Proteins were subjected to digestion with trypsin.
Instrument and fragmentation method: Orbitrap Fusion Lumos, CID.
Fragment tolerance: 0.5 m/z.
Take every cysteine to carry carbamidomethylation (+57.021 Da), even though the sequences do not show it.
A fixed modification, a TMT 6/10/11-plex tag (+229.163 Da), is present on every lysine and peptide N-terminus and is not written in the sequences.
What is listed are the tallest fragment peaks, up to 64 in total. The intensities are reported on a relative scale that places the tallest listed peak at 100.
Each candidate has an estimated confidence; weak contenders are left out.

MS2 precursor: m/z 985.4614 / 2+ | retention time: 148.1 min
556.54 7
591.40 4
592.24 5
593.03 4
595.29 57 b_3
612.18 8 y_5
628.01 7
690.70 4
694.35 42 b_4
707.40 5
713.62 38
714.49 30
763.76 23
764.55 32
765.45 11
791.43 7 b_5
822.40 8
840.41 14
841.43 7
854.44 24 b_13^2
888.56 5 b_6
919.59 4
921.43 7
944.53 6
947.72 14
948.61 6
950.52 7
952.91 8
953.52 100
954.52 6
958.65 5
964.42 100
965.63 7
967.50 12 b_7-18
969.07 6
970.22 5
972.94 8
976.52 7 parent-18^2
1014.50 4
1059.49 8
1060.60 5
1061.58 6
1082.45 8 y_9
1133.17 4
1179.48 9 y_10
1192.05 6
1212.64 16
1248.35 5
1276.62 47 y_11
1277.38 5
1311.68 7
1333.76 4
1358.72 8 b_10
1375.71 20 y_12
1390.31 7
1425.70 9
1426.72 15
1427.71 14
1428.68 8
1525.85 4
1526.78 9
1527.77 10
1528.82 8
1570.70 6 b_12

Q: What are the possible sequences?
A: SYDVPPPPM[Oxidation]EPDHPF
Posterior probability: 0.95
Other candidates: -

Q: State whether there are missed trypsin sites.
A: There are none.